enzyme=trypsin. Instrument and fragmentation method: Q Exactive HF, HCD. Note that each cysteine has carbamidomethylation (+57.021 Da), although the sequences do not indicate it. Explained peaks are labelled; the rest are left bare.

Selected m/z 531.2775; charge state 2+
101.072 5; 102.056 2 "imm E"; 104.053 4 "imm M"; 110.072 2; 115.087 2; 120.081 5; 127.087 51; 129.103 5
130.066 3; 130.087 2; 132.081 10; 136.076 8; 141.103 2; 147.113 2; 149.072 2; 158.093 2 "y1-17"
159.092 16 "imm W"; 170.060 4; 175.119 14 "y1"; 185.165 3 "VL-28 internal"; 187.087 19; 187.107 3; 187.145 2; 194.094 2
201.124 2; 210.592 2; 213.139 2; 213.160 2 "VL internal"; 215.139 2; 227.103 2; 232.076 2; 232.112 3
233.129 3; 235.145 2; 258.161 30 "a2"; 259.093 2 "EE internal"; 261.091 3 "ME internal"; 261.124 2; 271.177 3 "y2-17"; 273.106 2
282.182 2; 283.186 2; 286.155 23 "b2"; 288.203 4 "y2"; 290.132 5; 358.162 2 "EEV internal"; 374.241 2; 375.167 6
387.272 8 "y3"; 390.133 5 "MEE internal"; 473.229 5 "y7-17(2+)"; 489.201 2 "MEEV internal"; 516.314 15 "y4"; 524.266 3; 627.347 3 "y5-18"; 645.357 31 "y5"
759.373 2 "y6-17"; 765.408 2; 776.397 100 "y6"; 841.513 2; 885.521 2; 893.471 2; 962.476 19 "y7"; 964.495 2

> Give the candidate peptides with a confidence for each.
VWMEEVLR, 99%

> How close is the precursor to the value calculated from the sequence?
Theoretical m/z 531.2761; mass error +2.7 ppm.

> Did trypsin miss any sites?
No, none.

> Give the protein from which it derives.
procollagen-proline 4-dioxygenase (LOC116299395, A0A6P8IE07, Actinia tenebrosa), residues 189 to 196.